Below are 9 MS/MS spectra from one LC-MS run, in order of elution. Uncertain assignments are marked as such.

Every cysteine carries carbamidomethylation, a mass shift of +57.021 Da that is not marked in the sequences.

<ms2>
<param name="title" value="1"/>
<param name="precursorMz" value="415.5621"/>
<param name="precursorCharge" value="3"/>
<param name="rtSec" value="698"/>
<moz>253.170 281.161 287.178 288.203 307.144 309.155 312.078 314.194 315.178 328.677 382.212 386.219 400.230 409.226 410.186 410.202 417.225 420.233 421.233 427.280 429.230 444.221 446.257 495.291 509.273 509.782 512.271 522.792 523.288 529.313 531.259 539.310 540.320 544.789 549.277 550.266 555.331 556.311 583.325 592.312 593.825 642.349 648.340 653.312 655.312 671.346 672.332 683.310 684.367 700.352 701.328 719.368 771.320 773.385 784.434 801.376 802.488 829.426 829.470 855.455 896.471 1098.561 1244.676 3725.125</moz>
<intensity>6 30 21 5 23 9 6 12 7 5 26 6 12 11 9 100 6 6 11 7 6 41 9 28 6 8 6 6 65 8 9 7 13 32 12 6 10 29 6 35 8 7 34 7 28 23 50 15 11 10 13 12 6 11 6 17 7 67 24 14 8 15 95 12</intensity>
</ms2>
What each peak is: 1244.676: precursor; 672.332: b6; 444.221: b4; 544.789: y9^2; 671.346: y5-NH3; 287.178: y4^2; 801.376: b7; 314.194: y2-NH3; 773.385: a7; 555.331: y4-H2O; 427.280: y3-NH3; 315.178: b3; 509.273: y8^2; 784.434: y6-NH3
Leading candidate: RASEIDELRR 98%
Mods: none | Precursor error: +0.9 ppm

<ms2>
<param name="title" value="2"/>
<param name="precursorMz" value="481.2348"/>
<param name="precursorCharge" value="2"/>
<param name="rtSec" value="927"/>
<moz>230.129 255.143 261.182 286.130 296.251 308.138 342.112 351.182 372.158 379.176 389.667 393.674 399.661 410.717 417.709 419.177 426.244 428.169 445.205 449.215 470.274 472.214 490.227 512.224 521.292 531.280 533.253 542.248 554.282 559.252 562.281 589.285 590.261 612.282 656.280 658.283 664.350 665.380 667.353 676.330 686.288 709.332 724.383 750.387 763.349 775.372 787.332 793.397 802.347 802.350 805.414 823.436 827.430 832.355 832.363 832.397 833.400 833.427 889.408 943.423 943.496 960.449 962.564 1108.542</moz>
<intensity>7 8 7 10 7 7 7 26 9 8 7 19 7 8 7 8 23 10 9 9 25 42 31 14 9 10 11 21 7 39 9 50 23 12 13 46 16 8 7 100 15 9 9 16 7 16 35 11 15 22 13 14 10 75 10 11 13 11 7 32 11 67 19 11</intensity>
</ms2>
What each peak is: 676.330: y6; 589.285: y5; 472.214: y4-H2O; 787.332: b8; 490.227: y4
Leading candidate: EGVSVEDAR 65%

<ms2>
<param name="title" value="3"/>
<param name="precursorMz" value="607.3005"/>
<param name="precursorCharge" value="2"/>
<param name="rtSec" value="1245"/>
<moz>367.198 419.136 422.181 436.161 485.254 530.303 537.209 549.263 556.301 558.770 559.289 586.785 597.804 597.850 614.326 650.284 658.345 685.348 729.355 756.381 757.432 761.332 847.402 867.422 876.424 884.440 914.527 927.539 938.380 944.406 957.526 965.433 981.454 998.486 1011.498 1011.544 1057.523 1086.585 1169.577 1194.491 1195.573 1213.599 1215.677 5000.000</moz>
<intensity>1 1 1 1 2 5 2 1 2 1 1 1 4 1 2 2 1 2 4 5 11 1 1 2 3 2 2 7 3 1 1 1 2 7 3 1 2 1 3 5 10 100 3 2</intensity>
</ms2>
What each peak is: 1213.599: precursor; 729.355: b6; 876.424: b7; 614.326: b5; 485.254: y3; 422.181: y6^2; 944.406: y7
Leading candidate: RITNEDFYR 85%
Mods: none | Precursor error: -1.9 ppm
Probable second peptide in the scan: TLNQAEMLHR/2 at m/z 606.81, with 556.301: y4; 685.348: y5; 756.381: y6; 884.440: y7; 998.486: y8

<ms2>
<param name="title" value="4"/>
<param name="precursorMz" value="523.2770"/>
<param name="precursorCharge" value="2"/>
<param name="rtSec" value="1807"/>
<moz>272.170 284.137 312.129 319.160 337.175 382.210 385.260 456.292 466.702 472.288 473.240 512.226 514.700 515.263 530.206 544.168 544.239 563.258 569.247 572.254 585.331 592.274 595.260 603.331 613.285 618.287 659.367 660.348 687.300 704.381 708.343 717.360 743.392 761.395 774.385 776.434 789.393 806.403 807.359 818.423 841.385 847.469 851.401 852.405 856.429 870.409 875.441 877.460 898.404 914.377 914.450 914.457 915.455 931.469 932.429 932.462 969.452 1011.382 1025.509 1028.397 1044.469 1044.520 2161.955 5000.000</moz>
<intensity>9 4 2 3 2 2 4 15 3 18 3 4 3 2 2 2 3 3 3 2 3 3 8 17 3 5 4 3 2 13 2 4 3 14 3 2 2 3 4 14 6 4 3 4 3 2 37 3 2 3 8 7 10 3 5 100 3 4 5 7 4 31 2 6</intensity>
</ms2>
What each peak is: 932.462: y10; 875.441: y9; 472.288: y4; 603.331: y5; 761.395: y7; 818.423: y8; 704.381: y6; 272.170: y2; 914.450: y10-H2O; 385.260: y3; 743.392: y7-H2O; 774.385: b9
Leading candidate: IGGGGTMSIPR 99%
Mods: none | Precursor error: +0.8 ppm

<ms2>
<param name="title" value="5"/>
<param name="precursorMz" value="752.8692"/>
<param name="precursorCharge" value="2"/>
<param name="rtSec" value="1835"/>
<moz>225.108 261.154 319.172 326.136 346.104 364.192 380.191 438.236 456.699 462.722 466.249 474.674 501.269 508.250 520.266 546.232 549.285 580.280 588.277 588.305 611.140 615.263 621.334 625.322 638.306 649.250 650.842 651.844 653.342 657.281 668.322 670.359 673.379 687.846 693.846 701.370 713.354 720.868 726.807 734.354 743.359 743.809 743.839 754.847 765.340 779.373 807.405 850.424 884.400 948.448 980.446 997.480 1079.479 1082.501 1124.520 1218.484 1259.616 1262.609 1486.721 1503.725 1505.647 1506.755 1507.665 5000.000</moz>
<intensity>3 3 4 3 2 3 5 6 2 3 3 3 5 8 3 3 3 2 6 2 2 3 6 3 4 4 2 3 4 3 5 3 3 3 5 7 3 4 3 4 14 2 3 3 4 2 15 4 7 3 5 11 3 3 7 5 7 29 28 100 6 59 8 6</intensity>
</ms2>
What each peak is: 1262.609: y11; 997.480: y9; 508.250: b4; 1124.520: b10; 884.400: y8; 438.236: y4; 621.334: b5; 668.322: y6; 980.446: y9-NH3; 380.191: b3; 948.448: b8-H2O; 364.192: y3-NH3
Leading candidate: EIHQLSEETGFSK 95%
Mods: none | Precursor error: +2.2 ppm

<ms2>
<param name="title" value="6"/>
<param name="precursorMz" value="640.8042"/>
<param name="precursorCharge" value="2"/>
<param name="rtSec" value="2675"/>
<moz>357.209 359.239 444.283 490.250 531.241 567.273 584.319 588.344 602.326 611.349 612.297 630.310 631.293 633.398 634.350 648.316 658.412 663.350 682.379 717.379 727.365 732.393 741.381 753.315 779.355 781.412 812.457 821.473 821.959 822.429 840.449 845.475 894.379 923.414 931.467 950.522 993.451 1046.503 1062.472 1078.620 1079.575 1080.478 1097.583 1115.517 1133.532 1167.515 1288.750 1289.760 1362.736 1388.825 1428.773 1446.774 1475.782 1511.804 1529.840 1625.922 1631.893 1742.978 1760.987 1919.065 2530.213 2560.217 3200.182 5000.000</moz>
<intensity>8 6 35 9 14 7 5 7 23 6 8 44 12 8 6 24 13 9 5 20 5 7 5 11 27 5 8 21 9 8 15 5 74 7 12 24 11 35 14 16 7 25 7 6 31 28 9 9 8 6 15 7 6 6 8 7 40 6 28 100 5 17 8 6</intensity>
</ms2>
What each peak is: 894.379: y7; 630.310: y5-H2O; 1167.515: y10; 779.355: y6; 1080.478: y9; 648.316: y5; 1062.472: y9-H2O; 631.293: y5-NH3; 993.451: y8; 359.239: y3
Leading candidate: LSSVDMCELAR 99%
Mods: only the fixed ones | Precursor error: +3.0 ppm
Probable second peptide in the scan: SAKEDVPIKEYTIPLSK/3 at m/z 640.02, with 444.283: y4; 531.241: b5; 658.412: y6; 727.365: b7; 821.473: y7; 840.449: b8; 950.522: y8; 1078.620: y9; 1097.583: b10; 1288.750: y11; 1631.893: y14

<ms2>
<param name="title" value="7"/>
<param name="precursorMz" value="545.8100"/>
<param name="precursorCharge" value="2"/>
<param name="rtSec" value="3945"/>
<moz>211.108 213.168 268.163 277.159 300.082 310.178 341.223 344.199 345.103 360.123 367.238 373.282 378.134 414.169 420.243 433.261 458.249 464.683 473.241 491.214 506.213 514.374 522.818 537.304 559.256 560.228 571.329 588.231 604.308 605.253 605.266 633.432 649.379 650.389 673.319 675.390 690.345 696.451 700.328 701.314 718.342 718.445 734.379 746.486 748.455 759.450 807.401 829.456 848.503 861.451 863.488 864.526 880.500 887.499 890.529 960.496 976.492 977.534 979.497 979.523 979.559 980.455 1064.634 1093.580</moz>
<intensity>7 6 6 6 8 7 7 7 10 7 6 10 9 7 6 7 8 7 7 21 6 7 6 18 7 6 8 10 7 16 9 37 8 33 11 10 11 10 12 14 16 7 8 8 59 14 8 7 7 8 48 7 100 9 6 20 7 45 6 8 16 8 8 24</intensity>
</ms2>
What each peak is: 748.455: y6; 863.488: y7; 977.534: y8; 633.432: y5; 491.214: DDFL internal; 960.496: y8-NH3; 537.304: precursor-NH3^2; 718.342: b6; 605.253: b5; 701.314: b6-NH3; 700.328: b6-H2O; 690.345: a6; 345.103: NDD internal; 588.231: b5-NH3; 373.282: y3; 211.108: b2-NH3
Leading candidate: INDDFLLIK 95%
Mods: none | Precursor error: -1.4 ppm

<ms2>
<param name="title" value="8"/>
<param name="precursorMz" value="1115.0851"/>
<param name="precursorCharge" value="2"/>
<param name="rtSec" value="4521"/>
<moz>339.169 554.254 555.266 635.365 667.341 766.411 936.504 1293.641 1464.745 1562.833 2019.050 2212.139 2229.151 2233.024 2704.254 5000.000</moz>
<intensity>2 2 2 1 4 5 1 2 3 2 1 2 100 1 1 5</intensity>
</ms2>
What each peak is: 2229.151: precursor; 766.411: b6; 667.341: b5; 1562.833: y13; 554.254: b4; 2019.050: b17-CH4SO
Leading candidate: YFDKIVKLIDEVETNQM[Oxidation]K 60%

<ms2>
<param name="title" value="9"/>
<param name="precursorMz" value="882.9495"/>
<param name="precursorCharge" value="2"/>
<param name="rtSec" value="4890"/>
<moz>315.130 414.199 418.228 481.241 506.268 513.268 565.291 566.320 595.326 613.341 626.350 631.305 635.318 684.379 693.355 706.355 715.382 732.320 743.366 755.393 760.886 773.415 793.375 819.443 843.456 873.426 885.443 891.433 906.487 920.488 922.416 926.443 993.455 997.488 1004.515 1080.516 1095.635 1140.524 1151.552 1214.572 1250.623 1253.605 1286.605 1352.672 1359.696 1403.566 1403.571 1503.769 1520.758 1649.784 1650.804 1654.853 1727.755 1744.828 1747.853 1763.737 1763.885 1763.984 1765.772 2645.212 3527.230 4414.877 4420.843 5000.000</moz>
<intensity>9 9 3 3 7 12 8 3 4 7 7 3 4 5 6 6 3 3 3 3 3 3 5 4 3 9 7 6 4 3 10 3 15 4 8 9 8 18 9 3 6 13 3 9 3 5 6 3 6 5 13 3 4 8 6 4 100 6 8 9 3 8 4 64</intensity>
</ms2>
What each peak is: 1140.524: y9; 993.455: y8; 1253.605: y10; 922.416: y7; 1352.672: y11; 565.291: y4; 793.375: y6
Leading candidate: NKAVVLFAENNFWGR 90%
Mods: none | Precursor error: -14.9 ppm
Probable second peptide in the scan: LPAMTVACTLAESFPR/2 at m/z 882.45, with 613.341: b6; 635.318: y5; 684.379: b7; 706.355: y6; 920.488: y8; 1080.516: y9; 1151.552: y10; 1250.623: y11; 1650.804: y15

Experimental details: Sample species: Adineta vaga. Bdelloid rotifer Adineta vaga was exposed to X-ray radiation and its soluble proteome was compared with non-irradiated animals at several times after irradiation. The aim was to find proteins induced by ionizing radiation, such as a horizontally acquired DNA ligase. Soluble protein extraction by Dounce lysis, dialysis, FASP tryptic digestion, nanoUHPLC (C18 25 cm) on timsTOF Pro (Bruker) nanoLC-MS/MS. The sample: material: whole animal soluble protein extract. Proteolysis was carried out with trypsin. The mass spectrometer was timsTOF Pro.